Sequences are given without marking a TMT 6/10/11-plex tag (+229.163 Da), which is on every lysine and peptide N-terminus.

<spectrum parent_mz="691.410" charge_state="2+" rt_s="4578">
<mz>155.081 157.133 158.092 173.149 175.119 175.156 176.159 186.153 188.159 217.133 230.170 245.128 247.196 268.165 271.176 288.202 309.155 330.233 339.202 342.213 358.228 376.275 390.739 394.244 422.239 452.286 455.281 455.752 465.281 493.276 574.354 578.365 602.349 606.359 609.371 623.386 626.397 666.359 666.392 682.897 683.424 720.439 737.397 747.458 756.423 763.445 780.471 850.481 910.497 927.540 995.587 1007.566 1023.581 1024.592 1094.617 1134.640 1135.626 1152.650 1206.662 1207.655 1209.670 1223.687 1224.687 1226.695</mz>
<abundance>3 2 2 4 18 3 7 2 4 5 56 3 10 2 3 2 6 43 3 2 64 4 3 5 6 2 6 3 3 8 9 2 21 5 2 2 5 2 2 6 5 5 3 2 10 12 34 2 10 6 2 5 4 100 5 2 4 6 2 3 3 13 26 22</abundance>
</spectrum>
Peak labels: 175.119 is y1 +R, 288.202 is y2 +I, 626.397 is y6, 683.424 is y7 +G, 342.213 is y7²⁺, 780.471 is y8 +P, 390.739 is y8²⁺, 927.540 is y9 +F, 1024.592 is y10 +P, 358.228 is b1 +Q, 455.281 is b2 +P, 602.349 is b3 +F, 756.423 is b5 +PG, 910.497 is b7 +PG, 1023.581 is b8 +L, 1094.617 is b9 +A, 158.092 is y1-NH3, 271.176 is y2-NH3, 609.371 is y6-NH3, 666.392 is y7-NH3, 763.445 is y8-NH3, 1007.566 is y10-NH3, 330.233 is a1, 574.354 is a3, 995.587 is a8, 682.897 is precursor-NH3²⁺, 155.081 is int(PG), 217.133 is int(PF-CO), 245.128 is int(PF), 268.165 is int(PGL), 309.155 is int(PGPG), 339.202 is int(PGLA), 422.239 is int(PGPGL), 452.286 is int(PGLAI), 493.276 is int(PGPGLA), 230.170 is whole tag
First choice: QPFPGPGLAIR
Chance of being right: 99%
Lower-ranked matches: none in contention
Modifications: only the fixed ones
Calculated mass: 1380.8081 Da
Matched intensity: 76%
Cleavages seen: 9 of 10
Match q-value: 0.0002
Species: Drosophila melanogaster
Measured neutral mass: 1380.805 Da
Residues the ladder does not order: P6-G7

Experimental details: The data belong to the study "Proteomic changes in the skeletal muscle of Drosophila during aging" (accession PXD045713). The sample was sourced from Drosophila melanogaster. Sample details: run type: fraction series; strain: w1118; material: thorax (skeletal muscle), male; mixed conditions: age 1 week and 8 weeks; fraction: 1. Protease: trypsin. Fragment spectra were generated by HCD and measured on Orbitrap Fusion.